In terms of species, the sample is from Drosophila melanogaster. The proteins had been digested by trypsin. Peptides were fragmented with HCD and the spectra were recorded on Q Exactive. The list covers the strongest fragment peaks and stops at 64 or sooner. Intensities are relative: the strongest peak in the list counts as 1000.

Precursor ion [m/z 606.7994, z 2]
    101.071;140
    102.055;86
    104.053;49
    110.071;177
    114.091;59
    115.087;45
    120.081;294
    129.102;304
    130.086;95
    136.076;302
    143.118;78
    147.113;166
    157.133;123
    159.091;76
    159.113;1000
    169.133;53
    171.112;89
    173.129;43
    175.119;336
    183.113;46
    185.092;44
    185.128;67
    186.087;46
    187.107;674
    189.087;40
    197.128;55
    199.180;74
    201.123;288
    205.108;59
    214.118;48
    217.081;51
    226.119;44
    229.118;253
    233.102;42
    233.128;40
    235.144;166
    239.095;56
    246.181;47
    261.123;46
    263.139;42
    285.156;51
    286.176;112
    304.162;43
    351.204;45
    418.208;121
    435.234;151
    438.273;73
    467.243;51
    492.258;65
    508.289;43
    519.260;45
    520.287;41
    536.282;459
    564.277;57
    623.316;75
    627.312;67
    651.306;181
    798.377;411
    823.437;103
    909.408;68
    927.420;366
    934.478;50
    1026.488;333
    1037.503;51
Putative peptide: SVVEFDTP(+15.99)FR
ID confidence: 75%
Measured neutral mass: 1211.584 Da
Assigned peaks:
    101.071;140 ?
    102.055;86 imm E
    104.053;49 ?
    110.071;177 ?
    114.091;59 ?
    115.087;45 ?
    120.081;294 imm F
    129.102;304 ?
    130.086;95 ?
    136.076;302 ?
    143.118;78 ?
    147.113;166 ?
    157.133;123 ?
    159.091;76 ?
    159.113;1000 a2
    169.133;53 ?
    171.112;89 ?
    173.129;43 ?
    175.119;336 y1
    183.113;46 ?
    185.092;44 ?
    185.128;67 ?
    186.087;46 ?
    187.107;674 b2
    189.087;40 int(DT-28)
    197.128;55 ?
    199.180;74 ?
    201.123;288 int(VE-28)
    205.108;59 ?
    214.118;48 ?
    217.081;51 int(DT)
    226.119;44 ?
    229.118;253 int(VE)
    233.102;42 ?
    233.128;40 int(P(+15.99)F-28)
    235.144;166 ?
    239.095;56 ?
    246.181;47 ?
    261.123;46 int(P(+15.99)F)
    263.139;42 ?
    285.156;51 ?
    286.176;112 b3
    304.162;43 ?
    351.204;45 ?
    418.208;121 y3-17
    435.234;151 y3
    438.273;73 ?
    467.243;51 ?
    492.258;65 ?
    508.289;43 ?
    519.260;45 y4-17
    520.287;41 ?
    536.282;459 y4
    564.277;57 ?
    623.316;75 ?
    627.312;67 ?
    651.306;181 y5
    798.377;411 y6
    823.437;103 ?
    909.408;68 y7-18
    927.420;366 y7
    934.478;50 ?
    1026.488;333 y8
    1037.503;51 ?